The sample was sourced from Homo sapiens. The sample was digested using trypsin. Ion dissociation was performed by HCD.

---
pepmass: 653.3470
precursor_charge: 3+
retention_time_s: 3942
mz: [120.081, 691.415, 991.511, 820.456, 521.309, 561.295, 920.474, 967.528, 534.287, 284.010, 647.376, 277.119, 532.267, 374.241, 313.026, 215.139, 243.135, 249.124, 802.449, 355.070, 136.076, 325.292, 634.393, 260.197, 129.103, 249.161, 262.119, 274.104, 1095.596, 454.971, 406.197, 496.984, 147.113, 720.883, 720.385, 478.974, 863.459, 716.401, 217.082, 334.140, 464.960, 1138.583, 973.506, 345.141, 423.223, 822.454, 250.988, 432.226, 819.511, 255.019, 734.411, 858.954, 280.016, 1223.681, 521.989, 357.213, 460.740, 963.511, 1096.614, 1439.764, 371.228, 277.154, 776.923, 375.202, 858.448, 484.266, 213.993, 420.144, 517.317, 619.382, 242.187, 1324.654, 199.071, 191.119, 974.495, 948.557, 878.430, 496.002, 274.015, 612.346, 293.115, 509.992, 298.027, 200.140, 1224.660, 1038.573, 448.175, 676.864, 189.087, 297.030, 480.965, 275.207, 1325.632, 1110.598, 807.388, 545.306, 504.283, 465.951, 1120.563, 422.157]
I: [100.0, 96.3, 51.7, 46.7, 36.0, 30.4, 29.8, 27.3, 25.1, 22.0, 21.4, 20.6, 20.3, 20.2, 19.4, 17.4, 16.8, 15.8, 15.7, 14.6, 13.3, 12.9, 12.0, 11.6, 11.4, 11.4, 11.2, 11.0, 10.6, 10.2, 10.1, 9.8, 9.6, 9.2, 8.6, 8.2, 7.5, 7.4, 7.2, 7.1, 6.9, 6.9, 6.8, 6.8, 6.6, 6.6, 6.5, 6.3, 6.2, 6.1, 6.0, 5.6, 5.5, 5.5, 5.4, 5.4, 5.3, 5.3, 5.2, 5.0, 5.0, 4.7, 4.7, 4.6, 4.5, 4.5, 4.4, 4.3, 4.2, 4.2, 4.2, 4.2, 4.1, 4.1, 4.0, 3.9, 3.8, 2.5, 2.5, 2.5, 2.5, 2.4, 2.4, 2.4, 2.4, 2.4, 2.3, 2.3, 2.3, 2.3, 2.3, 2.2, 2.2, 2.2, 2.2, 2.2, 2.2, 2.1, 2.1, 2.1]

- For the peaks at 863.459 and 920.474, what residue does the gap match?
  Delta = 57.015; match: glycine (G) (residue mass 57.021).

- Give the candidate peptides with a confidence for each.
  #1 KLEYISEGAFEGLFNLK (0.99)

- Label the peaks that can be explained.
  120.08 is imm F, 691.42 is y6, 991.51 is b9, 820.46 is y7, 521.31 is y4, 920.47 is b8, 967.53 is y8, 534.29 is b4, 647.38 is b5, 277.12 is int FE, 374.24 is y3, 215.14 is int LE-CO, 243.14 is int LE, 249.12 is int FE-CO, 802.45 is y7-H2O, 136.08 is imm Y, 634.39 is y5, 260.20 is y2, 129.10 is y1-H2O, 249.16 is int YI-CO, 262.12 is int FN, 274.10 is int SEG, 1095.60 is y10, 406.20 is int LEY, 147.11 is y1, 863.46 is b7, 716.40 is b6-H2O, 217.08 is int SE, 334.14 is int FEG, 1138.58 is b10, 973.51 is b9-H2O, 345.14 is int SEGA, 423.22 is b7-H2O 2+, 432.23 is b7 2+, 734.41 is b6, 357.21 is y3-NH3, 460.74 is b8 2+, 963.51 is a9, 371.23 is b3, 277.15 is int YI, 375.20 is int LFN, 484.27 is y8 2+, 619.38 is a5, 242.19 is b2, 1324.65 is b12, 199.07 is int SE-H2O, 974.50 is b9-NH3, 293.12 is int EY, 1038.57 is y9, 189.09 is int SE-CO, 504.28 is y4-NH3, 1120.56 is b10-H2O